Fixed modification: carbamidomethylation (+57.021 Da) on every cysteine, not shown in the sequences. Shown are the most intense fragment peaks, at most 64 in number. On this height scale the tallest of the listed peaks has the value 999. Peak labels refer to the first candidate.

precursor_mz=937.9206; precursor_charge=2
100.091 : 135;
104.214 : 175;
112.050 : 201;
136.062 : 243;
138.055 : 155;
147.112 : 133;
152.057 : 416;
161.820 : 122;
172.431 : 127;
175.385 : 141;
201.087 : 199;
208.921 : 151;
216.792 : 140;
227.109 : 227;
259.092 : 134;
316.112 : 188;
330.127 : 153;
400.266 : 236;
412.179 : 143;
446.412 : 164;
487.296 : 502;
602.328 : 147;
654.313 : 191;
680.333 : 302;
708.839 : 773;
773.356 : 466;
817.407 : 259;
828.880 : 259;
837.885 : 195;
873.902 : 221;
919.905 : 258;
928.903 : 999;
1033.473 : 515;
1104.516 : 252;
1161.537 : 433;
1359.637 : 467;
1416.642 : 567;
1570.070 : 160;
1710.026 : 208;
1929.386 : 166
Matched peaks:
928.903  p-H2O^2+
708.839  y14^2+
1416.642  y14
1033.473  y9
487.296  y4
1359.637  y13
773.356  y15^2+
1161.537  y11
680.333  y13^2+
817.407  y7
828.880  y16-H2O^2+
1104.516  y10
400.266  y3
201.087  b2
837.885  y16^2+
316.112  EEG internal
330.127  b3
602.328  y5
259.092  EE internal
147.112  y1
Peptide candidates:
* EAEEGPTGASESQDSPRK	99%
PTMs: none | Elemental formula: C74H119N23O34 | Matched intensity: 66% | Bond coverage: 12 of 17 | Source protein: SH3 and PX domain-containing protein 2A (SH3PXD2A, Q5TCZ1) | Location: 533-550 | Organism: Homo sapiens | Observed mass: 1873.827 Da | Order not fixed by the main ion series: E1-A2, P6-T7, S10-E11, S12-Q13, P16-R17

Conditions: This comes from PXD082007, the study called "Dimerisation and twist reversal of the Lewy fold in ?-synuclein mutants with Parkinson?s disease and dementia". The sample comes from Homo sapiens. Recorded for this sample: material: brain; extract: sarkosyl-insoluble fraction; method: label-free LC-MS/MS, Q Exactive Plus. Digestion was done with trypsin. Fragmented using HCD.